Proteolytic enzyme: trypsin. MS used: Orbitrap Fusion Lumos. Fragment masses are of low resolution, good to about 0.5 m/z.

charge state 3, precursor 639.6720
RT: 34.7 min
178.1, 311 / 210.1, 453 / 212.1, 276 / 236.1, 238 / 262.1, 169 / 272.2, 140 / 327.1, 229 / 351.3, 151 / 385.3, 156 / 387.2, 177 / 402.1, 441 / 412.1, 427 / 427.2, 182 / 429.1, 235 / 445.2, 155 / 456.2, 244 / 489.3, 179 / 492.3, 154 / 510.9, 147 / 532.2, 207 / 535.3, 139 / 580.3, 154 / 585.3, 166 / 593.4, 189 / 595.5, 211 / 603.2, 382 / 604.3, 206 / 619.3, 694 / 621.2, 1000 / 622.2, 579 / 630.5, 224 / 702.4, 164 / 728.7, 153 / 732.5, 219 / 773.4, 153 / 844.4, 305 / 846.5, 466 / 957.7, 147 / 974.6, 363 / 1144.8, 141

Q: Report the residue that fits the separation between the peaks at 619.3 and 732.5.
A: The difference is 113.2, which corresponds to leucine or isoleucine (L/I), residue mass 113.1.

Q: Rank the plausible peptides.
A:
- NAVQAM(+15.99)AAAVQNLYAIPR, 0.99

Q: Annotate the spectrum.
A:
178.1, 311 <?> / 210.1, 453 <?> / 212.1, 276 <?> / 236.1, 238 <?> / 262.1, 169 <?> / 272.2, 140 <y2> / 327.1, 229 <?> / 351.3, 151 <?> / 385.3, 156 <y3> / 387.2, 177 <b8++> / 402.1, 441 <?> / 412.1, 427 <?> / 427.2, 182 <?> / 429.1, 235 <?> / 445.2, 155 <?> / 456.2, 244 <y4 or a5> / 489.3, 179 <?> / 492.3, 154 <?> / 510.9, 147 <?> / 532.2, 207 <?> / 535.3, 139 <?> / 580.3, 154 <?> / 585.3, 166 <?> / 593.4, 189 <b12++> / 595.5, 211 <?> / 603.2, 382 <?> / 604.3, 206 <?> / 619.3, 694 <y5> / 621.2, 1000 <?> / 622.2, 579 <?> / 630.5, 224 <?> / 702.4, 164 <b7> / 728.7, 153 <?> / 732.5, 219 <y6> / 773.4, 153 <b8> / 844.4, 305 <b9> / 846.5, 466 <y7> / 957.7, 147 <?> / 974.6, 363 <y8> / 1144.8, 141 <?>